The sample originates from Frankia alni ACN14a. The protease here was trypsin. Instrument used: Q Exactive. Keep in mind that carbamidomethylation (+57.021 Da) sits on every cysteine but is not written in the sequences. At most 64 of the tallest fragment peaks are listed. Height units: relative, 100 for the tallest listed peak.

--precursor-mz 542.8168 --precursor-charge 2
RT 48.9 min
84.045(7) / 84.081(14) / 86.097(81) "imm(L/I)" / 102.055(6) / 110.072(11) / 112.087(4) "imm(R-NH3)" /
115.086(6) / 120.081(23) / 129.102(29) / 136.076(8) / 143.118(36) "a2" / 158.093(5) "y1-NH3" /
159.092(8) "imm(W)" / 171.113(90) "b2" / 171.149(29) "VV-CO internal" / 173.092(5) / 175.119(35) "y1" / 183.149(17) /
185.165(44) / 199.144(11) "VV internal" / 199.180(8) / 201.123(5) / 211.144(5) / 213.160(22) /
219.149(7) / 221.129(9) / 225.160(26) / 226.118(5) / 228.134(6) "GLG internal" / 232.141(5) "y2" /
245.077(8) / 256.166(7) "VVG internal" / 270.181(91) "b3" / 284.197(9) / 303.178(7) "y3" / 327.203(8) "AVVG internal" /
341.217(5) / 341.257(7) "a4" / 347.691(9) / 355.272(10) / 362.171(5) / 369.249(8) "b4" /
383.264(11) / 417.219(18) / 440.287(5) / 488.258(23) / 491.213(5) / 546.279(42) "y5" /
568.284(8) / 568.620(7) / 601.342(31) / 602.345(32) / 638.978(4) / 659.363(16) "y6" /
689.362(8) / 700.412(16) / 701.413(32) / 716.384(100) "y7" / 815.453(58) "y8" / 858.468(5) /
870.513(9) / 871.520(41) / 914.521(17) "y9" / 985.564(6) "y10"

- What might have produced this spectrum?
  VAVVGLGWAGR - confident

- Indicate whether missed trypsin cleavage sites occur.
  Count: 0.

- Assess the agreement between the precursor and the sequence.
  Computed m/z 542.8167, giving +0.1 ppm error.

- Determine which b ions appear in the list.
  b2, b3 and b4.

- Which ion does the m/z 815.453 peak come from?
  Peak m/z 815.453 -> y8: the last 8 residues (VGLGWAGR), charge 1+.